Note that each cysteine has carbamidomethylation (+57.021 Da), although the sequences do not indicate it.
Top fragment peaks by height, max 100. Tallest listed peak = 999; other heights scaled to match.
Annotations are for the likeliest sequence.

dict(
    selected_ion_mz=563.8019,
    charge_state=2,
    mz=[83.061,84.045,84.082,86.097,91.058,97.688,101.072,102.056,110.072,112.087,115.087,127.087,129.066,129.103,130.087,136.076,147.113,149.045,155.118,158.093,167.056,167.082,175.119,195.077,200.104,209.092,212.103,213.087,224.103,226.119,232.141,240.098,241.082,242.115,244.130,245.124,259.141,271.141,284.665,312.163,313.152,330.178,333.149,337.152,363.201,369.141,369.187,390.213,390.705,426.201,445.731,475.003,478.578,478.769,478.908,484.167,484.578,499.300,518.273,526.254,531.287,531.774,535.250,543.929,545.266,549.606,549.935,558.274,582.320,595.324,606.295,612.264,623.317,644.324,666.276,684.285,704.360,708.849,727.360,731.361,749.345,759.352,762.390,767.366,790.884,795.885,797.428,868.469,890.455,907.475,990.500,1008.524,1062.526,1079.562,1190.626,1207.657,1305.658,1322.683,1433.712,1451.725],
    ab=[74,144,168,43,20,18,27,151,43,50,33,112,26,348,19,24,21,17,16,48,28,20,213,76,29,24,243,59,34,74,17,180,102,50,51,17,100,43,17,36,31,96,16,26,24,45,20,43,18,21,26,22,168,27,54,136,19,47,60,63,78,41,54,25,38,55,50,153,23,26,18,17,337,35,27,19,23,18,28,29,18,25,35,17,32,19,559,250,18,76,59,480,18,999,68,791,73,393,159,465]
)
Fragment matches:
* 175.119 = y1
* 232.141 = y2
* 499.300 = y5
* 797.428 = y8
* 868.469 = y9
* 259.141 = b2
* 330.178 = b3
* 271.141 = b5++
* 158.093 = y1-NH3
* 284.665 = y6-H2O++
* 390.213 = y8-H2O++
* 390.705 = y8-NH3++
* 242.115 = b2-NH3
* 313.152 = b3-NH3
* 112.087 = imm R-NH3
What it could be: {"SK[+43.0058]APNSPVAGR": 0.45, "[+43.0058]-SKAPNSPVAGR": 0.30}
Localization is not certain.
Measured neutral mass: 1125.589 Da

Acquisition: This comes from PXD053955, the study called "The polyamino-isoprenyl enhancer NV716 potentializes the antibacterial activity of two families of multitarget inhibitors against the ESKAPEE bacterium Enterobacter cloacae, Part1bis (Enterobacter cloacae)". Biological source: Enterobacter cloacae. Experimental condition: strain: ATCC 23355; material: cell lysate; extract: streptavidin enrichment of click-labelled proteins. Protease: trypsin. What were the spectra measured on? Q Exactive Plus. Multiply charged fragments may be listed at their singly charged m/z, since the data were charge-deconvoluted.